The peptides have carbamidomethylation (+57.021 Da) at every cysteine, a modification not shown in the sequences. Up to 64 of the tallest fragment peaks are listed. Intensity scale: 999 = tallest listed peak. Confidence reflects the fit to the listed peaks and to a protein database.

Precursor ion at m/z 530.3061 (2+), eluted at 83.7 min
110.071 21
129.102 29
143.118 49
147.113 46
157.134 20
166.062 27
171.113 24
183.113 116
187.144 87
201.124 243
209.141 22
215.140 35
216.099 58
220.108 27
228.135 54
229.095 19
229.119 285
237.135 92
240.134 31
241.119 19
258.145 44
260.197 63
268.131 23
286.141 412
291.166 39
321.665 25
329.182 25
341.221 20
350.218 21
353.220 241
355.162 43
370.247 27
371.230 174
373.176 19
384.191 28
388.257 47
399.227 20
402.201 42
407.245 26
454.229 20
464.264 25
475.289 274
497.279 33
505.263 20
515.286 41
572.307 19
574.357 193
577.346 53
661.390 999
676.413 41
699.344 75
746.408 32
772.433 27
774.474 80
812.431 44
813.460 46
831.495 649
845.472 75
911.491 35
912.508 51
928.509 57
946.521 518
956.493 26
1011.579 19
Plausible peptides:
1. LDGLSVSQIK: 0.99
Modifications: none | Chemical formula: C46H82N12O16 | Precursor mass error: +0.4 ppm | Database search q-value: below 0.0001 | Organism: Caenorhabditis elegans | Order not fixed by the main ion series: none
Fragment matches:
  129.102 y1-H2O
  143.118 internal-GL-CO
  147.113 y1
  171.113 internal-GL
  201.124 a2
  216.099 internal-SQ
  229.119 b2
  258.145 a3
  260.197 y2
  268.131 b3-H2O
  286.141 b3
  329.182 internal-SQI
  370.247 y3-H2O
  371.230 y3-NH3
  373.176 internal-DGLS
  388.257 y3
  399.227 b4
  402.201 internal-SVSQ
  407.245 y8-H2O^2+
  475.289 y4
  574.357 y5
  661.390 y6
  774.474 y7
  831.495 y8
  928.509 y9-H2O
  946.521 y9

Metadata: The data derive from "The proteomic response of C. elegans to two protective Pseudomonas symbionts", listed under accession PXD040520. Sample organism: Caenorhabditis elegans. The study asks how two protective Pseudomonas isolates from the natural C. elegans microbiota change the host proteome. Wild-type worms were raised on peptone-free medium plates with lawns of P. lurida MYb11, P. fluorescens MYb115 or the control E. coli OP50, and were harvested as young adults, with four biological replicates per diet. Sample details: material: whole body; genotype: wild type; treatment: Escherichia coli OP50 (control); time: 12 h post L4 (young adult); medium: peptone-free medium plates. The proteins were cleaved with trypsin. Fragment spectra were generated by HCD and measured on Orbitrap Fusion Lumos.